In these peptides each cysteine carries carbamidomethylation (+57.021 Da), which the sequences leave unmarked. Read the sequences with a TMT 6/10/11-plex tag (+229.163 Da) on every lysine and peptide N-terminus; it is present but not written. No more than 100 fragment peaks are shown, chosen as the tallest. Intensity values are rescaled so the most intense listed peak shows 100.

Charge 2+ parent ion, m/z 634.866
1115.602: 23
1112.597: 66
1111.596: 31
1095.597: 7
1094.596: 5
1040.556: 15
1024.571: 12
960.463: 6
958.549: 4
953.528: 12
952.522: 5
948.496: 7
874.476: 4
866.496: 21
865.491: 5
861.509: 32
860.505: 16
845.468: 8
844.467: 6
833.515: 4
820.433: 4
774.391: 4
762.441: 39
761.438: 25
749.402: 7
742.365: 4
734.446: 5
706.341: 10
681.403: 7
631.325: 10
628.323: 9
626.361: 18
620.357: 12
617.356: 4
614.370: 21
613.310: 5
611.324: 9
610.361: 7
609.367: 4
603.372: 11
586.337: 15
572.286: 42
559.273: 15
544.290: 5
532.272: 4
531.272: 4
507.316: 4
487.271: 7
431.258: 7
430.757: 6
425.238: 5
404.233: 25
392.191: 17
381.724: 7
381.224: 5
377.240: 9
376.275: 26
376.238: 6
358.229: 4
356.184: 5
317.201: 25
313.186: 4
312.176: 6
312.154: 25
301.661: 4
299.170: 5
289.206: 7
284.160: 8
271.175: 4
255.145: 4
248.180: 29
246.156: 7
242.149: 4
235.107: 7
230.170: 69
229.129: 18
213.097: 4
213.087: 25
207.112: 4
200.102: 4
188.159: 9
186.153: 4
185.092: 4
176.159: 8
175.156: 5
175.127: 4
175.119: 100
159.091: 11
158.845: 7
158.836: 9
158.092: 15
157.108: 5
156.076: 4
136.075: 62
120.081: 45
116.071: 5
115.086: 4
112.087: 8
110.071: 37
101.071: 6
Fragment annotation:
  175.119 y1
  246.156 y2
  865.491 y7
  952.522 y8
  317.201 b1
  404.233 b2
  614.370 b4
  761.438 b5
  860.505 b6
  1094.596 b8
  157.108 y1-H2O
  158.092 y1-NH3
  229.129 y2-NH3
  392.191 y3-NH3
  289.206 a1
  376.238 a2
  112.087 immonium R-NH3
  120.081 immonium F
  136.075 immonium Y
  230.170 whole tag
Peptide call: SSPLFVYAR (99%)
PTMs: only the fixed ones
Calculated monoisotopic mass: 1267.7128 Da
Share of listed intensity explained: 36%
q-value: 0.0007
Observed mass: 1267.717 Da
Stretches of unproven order: P3-L4

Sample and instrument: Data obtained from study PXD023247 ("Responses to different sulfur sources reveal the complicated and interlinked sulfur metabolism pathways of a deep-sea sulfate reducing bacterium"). The sample was obtained from Oceanidesulfovibrio marinus. Experimental condition: run type: fraction series; strain: CS1; material: cells. Proteolysis was carried out with trypsin. Instrument: Q Exactive Plus (fragmentation by HCD).